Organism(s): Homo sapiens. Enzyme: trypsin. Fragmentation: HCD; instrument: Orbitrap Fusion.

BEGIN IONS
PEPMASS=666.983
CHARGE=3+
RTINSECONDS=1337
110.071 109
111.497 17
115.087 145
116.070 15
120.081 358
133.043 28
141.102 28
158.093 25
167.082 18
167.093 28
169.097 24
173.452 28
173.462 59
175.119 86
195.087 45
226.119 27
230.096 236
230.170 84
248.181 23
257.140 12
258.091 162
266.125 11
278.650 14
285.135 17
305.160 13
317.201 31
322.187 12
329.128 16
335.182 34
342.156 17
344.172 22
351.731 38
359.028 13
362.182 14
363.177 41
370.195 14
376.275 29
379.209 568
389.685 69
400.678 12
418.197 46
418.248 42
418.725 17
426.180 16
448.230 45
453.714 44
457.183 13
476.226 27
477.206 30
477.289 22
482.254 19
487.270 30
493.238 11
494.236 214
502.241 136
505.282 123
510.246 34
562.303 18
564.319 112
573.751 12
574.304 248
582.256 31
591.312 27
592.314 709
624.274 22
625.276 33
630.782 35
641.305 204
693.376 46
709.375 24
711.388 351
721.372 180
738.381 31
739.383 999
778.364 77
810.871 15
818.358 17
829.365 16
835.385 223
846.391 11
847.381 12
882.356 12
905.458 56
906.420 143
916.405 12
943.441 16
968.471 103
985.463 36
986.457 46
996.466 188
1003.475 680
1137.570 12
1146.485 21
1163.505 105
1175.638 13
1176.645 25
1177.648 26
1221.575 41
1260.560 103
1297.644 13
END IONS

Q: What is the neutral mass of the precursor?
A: Taking the proton mass 1.00728 off the m/z and then multiplying by 3 gives 1997.927 Da.

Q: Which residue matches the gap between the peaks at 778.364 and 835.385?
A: Between the peaks lies a gap of 57.021, matching glycine (G), for which the residue mass is 57.021.

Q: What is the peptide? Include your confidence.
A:
1. [TMT6plex]-STSSFPC[Carbamidomethyl]PAGHFN[Deamidated]GFR: 0.99

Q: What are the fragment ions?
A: 739.38 b5 | 592.31 b4 | 1003.48 y9 | 379.21 y3 | 120.08 immonium F | 711.39 a5 | 574.30 b4-H2O | 230.10 internal-PC[Carbamidomethyl]-CO | 835.39 y7 | 494.24 y4 | 641.31 y5 | 996.47 b7 | 721.37 b5-H2O | 258.09 internal-PC[Carbamidomethyl] | 906.42 y8 | 502.24 y9 2+ | 505.28 b3 | 564.32 a4 | 110.07 immonium H | 1163.51 y10 | 1260.56 y11 | 968.47 a7 | 175.12 y1 | 230.17 whole tag | 778.36 y6 | 389.69 y6 2+ | 418.20 y7 2+ | 986.46 y9-NH3 | 195.09 internal-GH | 453.71 y8 2+ | 418.25 b2 | 1221.58 b10 | 363.18 internal-PAGH | 630.78 y11 2+ | 510.25 internal-PAGHF | 625.28 internal-PAGHFN[Deamidated] | 582.26 y10 2+ | 317.20 b1 | 477.21 y4-NH3 | 487.27 b3-H2O | 133.04 immonium C(cam) | 167.09 internal-GH-CO | 141.10 internal-PA-CO | 226.12 internal-PAG | 476.23 y4-H2O | 158.09 y1-NH3 | 169.10 internal-PA | 477.29 a3 | 624.27 y5-NH3 | 1146.49 y10-NH3 | 342.16 internal-GHF | 818.36 y7-NH3 | 285.14 internal-HF | 329.13 internal-C[Carbamidomethyl]PA | 426.18 internal-PC[Carbamidomethyl]PA | 810.87 b13 2+ | 362.18 y3-NH3 | 305.16 y2-NH3 | 457.18 internal-GHFN[Deamidated] | 257.14 internal-HF-CO | 322.19 y2 | 266.13 internal-AGH

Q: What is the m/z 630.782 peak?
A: For m/z 630.782, the assignment is y11 2+: the last 11 residues (PCPAGHFNGFR), charge 2+.

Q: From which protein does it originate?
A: Galectin-3-binding protein (LGALS3BP, Q08380), residues 555 to 570.